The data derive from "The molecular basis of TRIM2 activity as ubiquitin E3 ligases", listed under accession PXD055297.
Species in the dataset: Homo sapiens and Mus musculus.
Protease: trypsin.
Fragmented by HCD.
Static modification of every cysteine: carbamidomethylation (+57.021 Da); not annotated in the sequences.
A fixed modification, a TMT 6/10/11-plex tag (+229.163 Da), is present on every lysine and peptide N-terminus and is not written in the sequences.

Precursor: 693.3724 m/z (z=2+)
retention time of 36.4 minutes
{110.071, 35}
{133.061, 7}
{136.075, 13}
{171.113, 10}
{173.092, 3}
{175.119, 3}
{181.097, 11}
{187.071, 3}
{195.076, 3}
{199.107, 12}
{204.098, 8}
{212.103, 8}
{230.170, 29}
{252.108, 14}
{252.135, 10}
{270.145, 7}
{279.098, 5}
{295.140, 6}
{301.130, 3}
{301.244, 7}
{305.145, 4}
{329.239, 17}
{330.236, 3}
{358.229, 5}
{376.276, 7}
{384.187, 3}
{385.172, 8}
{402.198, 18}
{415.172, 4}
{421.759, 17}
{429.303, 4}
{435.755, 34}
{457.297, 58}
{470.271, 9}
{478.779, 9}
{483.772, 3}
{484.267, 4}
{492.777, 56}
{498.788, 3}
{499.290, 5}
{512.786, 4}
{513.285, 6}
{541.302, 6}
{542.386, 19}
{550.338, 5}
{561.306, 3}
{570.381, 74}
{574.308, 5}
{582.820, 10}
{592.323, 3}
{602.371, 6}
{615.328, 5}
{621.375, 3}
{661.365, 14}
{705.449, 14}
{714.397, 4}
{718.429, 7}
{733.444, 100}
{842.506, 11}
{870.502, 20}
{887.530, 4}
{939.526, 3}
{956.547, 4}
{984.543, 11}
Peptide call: VQIYHNPTAN [99%]
Modifications: only the fixed ones
Theoretical neutral mass: 1384.7302 Da
Matched intensity: 82%
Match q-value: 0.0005
Neutral mass: 1384.730 Da
Residues whose order the peaks leave open: none
Fragment assignments:
{110.071, 35} (immonium H)
{133.061, 7} (y1)
{136.075, 13} (immonium Y)
{171.113, 10} (int PT-CO)
{173.092, 3} (int TA)
{175.119, 3} (?)
{181.097, 11} (int PT-H2O)
{187.071, 3} (y2-NH3)
{195.076, 3} (?)
{199.107, 12} (int PT)
{204.098, 8} (y2)
{212.103, 8} (int NP)
{230.170, 29} (cleaved tag)
{252.108, 14} (int HN)
{252.135, 10} (int PTA-H2O)
{270.145, 7} (int PTA)
{279.098, 5} (?)
{295.140, 6} (?)
{301.130, 3} (int YH)
{301.244, 7} (a1)
{305.145, 4} (y3)
{329.239, 17} (b1)
{330.236, 3} (?)
{358.229, 5} (?)
{376.276, 7} (?)
{384.187, 3} (y4-H2O)
{385.172, 8} (y4-NH3)
{402.198, 18} (y4)
{415.172, 4} (int YHN)
{421.759, 17} (?)
{429.303, 4} (a2)
{435.755, 34} (b5++)
{457.297, 58} (b2)
{470.271, 9} (?)
{478.779, 9} (?)
{483.772, 3} (b6-H2O++)
{484.267, 4} (b6-NH3++)
{492.777, 56} (b6++)
{498.788, 3} (?)
{499.290, 5} (?)
{512.786, 4} (?)
{513.285, 6} (?)
{541.302, 6} (b7++)
{542.386, 19} (a3)
{550.338, 5} (?)
{561.306, 3} (?)
{570.381, 74} (b3)
{574.308, 5} (?)
{582.820, 10} (b8-H2O++)
{592.323, 3} (?)
{602.371, 6} (?)
{615.328, 5} (?)
{621.375, 3} (?)
{661.365, 14} (?)
{705.449, 14} (a4)
{714.397, 4} (?)
{718.429, 7} (?)
{733.444, 100} (b4)
{842.506, 11} (a5)
{870.502, 20} (b5)
{887.530, 4} (?)
{939.526, 3} (?)
{956.547, 4} (a6)
{984.543, 11} (b6)